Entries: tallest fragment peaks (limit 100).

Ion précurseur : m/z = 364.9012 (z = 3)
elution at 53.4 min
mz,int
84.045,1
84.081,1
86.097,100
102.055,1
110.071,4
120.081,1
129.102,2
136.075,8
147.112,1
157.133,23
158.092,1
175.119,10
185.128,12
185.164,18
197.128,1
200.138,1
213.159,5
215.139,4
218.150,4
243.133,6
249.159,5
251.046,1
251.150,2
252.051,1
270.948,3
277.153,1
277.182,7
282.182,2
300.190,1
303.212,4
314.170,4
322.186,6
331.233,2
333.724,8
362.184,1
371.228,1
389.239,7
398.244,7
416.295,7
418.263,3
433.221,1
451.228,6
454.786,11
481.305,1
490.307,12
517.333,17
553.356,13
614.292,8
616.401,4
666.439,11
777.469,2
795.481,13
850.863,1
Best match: IAIELHLKR
How sure: very strong, 99%
Modified residues: none; Chemical formula: C50H89N15O12; Mass error: +0.2 ppm; Matched intensity: 72%; Cleavages seen: 8 of 8; From protein: Lysine--tRNA ligase (lysS, A0ABN3ZEX4); Organism: Bacillus atrophaeus
Peak annotations: 175.119 y1, 303.212 y2, 416.295 y3, 553.356 y4, 277.182 y4++, 666.439 y5, 333.724 y5++, 795.481 y6, 398.244 y6++, 454.786 y7++, 490.307 y8++, 185.128 b2, 158.092 y1-NH3, 200.138 y3-NH3++, 777.469 y6-H2O, 389.239 y6-H2O++, 157.133 a2, 215.139 internal IE-CO, 243.133 internal IE, 251.150 internal LH, 314.170 internal AIE, 84.045 immonium E-H2O, 84.081 immonium K-NH3, 86.097 immonium L/I, 102.055 immonium E, 110.071 immonium H
Probable co-eluting peptide: LVVSIAK/2 at m/z 365.25, with 147.112 y1, 213.159 b2, 218.150 y2, 331.233 y3, 418.263 y4, 517.333 y5, 616.401 y6

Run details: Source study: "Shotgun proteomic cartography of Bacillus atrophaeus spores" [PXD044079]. The sample was prepared from Bacillus atrophaeus ATCC 9372. Conditions of this sample: strain: ATCC 9372; material: spores; extract: SDS-PAGE single band, trypsin digest. The proteins were cleaved with trypsin. For these measurements the instrument was Q Exactive HF.